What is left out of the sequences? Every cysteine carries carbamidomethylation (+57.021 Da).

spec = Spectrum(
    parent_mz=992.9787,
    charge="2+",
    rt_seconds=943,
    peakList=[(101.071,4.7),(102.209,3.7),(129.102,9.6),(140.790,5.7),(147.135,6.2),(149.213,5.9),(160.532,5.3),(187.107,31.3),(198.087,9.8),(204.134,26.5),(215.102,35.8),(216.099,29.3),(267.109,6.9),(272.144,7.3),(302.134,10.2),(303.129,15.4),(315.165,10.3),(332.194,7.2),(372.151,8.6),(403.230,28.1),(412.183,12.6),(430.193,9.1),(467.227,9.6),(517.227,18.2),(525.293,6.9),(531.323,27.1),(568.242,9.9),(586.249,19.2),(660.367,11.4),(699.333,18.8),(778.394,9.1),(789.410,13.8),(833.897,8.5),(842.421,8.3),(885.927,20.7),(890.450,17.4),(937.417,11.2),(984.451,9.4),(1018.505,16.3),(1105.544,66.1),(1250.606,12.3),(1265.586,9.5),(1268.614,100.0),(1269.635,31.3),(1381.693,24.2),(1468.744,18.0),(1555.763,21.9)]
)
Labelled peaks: 204.134 y2, 332.194 y3, 403.230 y4, 531.323 y5, 660.367 y6, 789.410 y7, 890.450 y8, 1018.505 y9, 1105.544 y10, 1268.614 y11, 1381.693 y12, 1468.744 y13, 1555.763 y14, 778.394 y14^2+, 842.421 y15^2+, 885.927 y16^2+, 215.102 b2, 302.134 b3, 430.193 b4, 517.227 b5, 129.102 y1-18, 315.165 y3-17, 1250.606 y11-18, 833.897 y15-17^2+, 412.183 b4-18, 586.249 b6-18, 699.333 b7-18, 187.107 a2, 984.451 p-17^2+, 198.087 int SQ-18, 216.099 int SQ, 303.129 int SQS, 101.071 imm. Q
Leading candidate: DVSQSSIYSQTEEKAQGK
Certainty: secure
Lower-ranked matches: none
Error: +2.2 ppm | Cleavages seen: 15 of 17 | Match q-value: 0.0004 | From protein: Semenogelin-1 (SEMG1, P04279) | Measured neutral mass: 1983.943 Da

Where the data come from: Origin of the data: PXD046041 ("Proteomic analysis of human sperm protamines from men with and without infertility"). Taxon: Homo sapiens. The study assesses protamine isoforms and post-translational modifications in human sperm to find how they differ in infertile men with reduced sperm motility or low sperm count. Sperm from fertile normozoospermic men, infertile asthenozoospermic men and infertile oligoasthenoteratozoospermic men were analysed by top-down and bottom-up LC-MS. These bottom-up runs digest gel-isolated protamine bands with trypsin, chymotrypsin or elastase. Protease: trypsin. Tandem mass spectra were obtained on Orbitrap Fusion Lumos.